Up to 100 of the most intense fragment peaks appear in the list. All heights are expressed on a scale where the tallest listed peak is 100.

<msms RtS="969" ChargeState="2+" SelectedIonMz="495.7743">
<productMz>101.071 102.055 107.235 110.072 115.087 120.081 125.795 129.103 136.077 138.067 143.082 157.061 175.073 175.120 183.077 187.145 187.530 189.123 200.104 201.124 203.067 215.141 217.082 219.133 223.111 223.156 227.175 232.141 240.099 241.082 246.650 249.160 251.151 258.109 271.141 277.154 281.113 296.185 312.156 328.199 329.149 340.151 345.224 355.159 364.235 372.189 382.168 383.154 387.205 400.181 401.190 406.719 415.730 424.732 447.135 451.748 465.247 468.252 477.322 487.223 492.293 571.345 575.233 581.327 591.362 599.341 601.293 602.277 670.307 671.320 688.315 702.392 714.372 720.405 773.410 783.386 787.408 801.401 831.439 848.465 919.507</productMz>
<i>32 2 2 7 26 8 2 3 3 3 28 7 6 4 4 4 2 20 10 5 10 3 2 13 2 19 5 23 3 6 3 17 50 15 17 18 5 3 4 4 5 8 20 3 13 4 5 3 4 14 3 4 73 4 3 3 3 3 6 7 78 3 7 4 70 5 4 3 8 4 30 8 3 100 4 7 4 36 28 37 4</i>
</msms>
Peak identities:
m/z 175.120: y1
m/z 232.141: y2
m/z 345.224: y3
m/z 492.293: y4
m/z 246.650: y4(2+)
m/z 591.362: y5
m/z 296.185: y5(2+)
m/z 720.405: y6
m/z 848.465: y7
m/z 424.732: y7(2+)
m/z 919.507: y8
m/z 143.082: b2
m/z 271.141: b3
m/z 400.181: b4
m/z 328.199: y3-NH3
m/z 702.392: y6-H2O
m/z 831.439: y7-NH3
m/z 415.730: y7-H2O(2+)
m/z 382.168: b4-H2O
m/z 383.154: b4-NH3
m/z 115.087: a2
m/z 372.189: a4
m/z 200.104: AQ internal
m/z 240.099: QE-H2O internal
m/z 258.109: QE internal
m/z 329.149: AQE internal
m/z 101.071: imm(Q)
m/z 102.055: imm(E)
m/z 120.081: imm(F)
Call: AAQEVFLGR
Confidence: almost certain
Runners-up: n/a
Modified residues: none
Mass error: +4.7 ppm
Observed mass: 989.534 Da

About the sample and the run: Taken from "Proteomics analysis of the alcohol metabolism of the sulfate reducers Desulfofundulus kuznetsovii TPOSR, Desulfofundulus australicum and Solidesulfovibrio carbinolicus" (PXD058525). Experimental condition: organism: Desulfofundulus kuznetsovii; strain: TPOSR; material: cells; genotype: wild type; treatment: electron donor: lactate (control); dose: 20 mM; time: mid-exponential phase; setting: 55 °C. enzyme=trypsin. Tandem mass spectra were obtained on Orbitrap Exploris 480 by means of HCD fragmentation.